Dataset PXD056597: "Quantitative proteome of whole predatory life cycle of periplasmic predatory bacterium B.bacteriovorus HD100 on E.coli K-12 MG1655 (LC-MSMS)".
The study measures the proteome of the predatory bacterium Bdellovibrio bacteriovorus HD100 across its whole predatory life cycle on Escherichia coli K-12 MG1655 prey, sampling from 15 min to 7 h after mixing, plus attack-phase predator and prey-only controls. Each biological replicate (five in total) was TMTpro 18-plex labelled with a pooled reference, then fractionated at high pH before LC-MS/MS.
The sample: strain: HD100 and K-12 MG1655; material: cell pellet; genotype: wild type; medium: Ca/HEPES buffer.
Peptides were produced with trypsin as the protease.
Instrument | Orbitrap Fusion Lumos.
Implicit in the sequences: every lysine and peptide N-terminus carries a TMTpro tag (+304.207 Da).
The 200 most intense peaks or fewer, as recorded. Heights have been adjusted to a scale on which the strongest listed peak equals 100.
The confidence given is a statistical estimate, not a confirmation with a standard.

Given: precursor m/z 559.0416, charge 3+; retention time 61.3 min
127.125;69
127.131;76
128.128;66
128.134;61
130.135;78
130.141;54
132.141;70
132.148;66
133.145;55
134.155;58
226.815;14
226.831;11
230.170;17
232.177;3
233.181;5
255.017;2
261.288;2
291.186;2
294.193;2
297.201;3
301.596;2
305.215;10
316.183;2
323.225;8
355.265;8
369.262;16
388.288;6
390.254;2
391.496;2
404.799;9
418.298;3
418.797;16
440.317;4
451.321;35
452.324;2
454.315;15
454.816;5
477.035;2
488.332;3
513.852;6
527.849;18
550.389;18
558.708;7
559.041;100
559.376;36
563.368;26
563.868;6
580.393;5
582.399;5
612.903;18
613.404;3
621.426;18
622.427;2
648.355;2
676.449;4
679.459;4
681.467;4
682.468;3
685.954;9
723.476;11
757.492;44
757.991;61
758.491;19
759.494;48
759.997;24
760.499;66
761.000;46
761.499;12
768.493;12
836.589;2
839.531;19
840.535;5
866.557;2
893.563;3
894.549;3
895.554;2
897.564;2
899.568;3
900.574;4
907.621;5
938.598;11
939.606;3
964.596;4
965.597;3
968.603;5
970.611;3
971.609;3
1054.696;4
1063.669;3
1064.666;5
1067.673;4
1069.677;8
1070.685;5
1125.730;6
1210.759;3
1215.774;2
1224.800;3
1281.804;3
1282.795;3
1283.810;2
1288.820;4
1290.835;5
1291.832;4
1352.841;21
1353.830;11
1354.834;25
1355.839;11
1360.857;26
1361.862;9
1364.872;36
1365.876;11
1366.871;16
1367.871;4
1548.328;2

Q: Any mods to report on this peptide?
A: None.

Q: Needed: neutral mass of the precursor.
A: 1674.103 Da. Working: subtract the proton mass 1.00728 from the m/z, then multiply by 3.

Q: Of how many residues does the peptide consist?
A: The peptide has 7 residues.

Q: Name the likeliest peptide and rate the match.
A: {"KVAFAVK": 0.99}

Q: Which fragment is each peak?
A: 127.125 (reporter), 127.131 (reporter), 128.128 (reporter), 128.134 (reporter), 130.135 (reporter), 130.141 (reporter), 132.141 (reporter), 132.148 (reporter), 133.145 (reporter), 134.155 (reporter), 305.215 (cleaved tag), 369.262 (b1^2), 418.797 (b2^2), 451.321 (y1), 452.324 (y1 iso1), 454.315 (b3^2), 454.816 (b3^2 iso1), 527.849 (b4^2), 550.389 (y2), 559.041 (prec^3), 559.376 (prec^3 iso1), 563.368 (b5^2), 563.868 (b5^2 iso1), 612.903 (b6^2), 613.404 (b6^2 iso1), 621.426 (y3), 622.427 (y3 iso1), 768.493 (y4), 836.589 (b2), 839.531 (y5), 840.535 (y5 iso1), 907.621 (b3), 938.598 (y6), 939.606 (y6 iso1), 1054.696 (b4), 1125.730 (b5), 1224.800 (b6)